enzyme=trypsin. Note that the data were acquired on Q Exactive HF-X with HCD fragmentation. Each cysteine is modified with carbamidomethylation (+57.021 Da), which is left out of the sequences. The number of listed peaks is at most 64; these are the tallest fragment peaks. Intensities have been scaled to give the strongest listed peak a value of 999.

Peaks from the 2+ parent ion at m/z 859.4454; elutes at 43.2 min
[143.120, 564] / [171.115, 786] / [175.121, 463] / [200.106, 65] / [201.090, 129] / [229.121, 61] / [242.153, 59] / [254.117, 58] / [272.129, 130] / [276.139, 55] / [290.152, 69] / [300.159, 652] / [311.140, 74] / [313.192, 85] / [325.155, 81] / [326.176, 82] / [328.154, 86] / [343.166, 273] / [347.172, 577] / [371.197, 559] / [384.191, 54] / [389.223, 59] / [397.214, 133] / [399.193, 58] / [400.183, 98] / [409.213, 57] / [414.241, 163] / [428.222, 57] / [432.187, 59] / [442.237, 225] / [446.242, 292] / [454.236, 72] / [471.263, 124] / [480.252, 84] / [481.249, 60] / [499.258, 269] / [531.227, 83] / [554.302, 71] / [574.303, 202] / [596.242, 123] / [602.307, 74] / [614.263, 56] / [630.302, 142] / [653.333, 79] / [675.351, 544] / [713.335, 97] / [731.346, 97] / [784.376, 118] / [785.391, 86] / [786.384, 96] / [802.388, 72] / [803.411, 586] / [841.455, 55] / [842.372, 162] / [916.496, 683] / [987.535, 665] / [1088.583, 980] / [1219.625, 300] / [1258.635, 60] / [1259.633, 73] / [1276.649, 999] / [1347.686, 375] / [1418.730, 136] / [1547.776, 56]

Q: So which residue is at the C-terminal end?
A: R, arginine.

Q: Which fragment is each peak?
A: y1+ at 175.121, y2+ at 290.152, y3+ at 347.172, y4+ at 446.242, y5+ at 574.303, y6+ at 675.351, y7+ at 803.411, y8+ at 916.496, y9+ at 987.535, y10+ at 1088.583, y11+ at 1219.625, y12+ at 1276.649, y13+ at 1347.686, y14+ at 1418.730, y15+ at 1547.776, b2+ at 171.115, b3+ at 300.159, b4+ at 371.197, b5+ at 442.237, b6+ at 499.258, b7+ at 630.302, b8+ at 731.346, b9+ at 802.388, y7-NH3+ at 786.384, y12-H2O+ at 1258.635, y12-NH3+ at 1259.633, b6-H2O+ at 481.249, b8-H2O+ at 713.335, b9-H2O+ at 784.376, a2+ at 143.120, a5+ at 414.241, a6+ at 471.263, a7+ at 602.307, internal AAG at 200.106, internal EA at 201.090, internal VE at 229.121, internal LQ at 242.153, internal EAA-H2O at 254.117, internal EAA at 272.129, internal ALQ at 313.192

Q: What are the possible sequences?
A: AVEAAGMTALQTQVGDR 99%

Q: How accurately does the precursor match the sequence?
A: Theory gives m/z 859.4305; the error is then +17.3 ppm.

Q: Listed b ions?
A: b2, b3, b4, b5, b6, b7, b8 and b9.

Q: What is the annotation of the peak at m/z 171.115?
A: At m/z 171.115: b2+, corresponding to the first 2 residues (AV), charge 1+.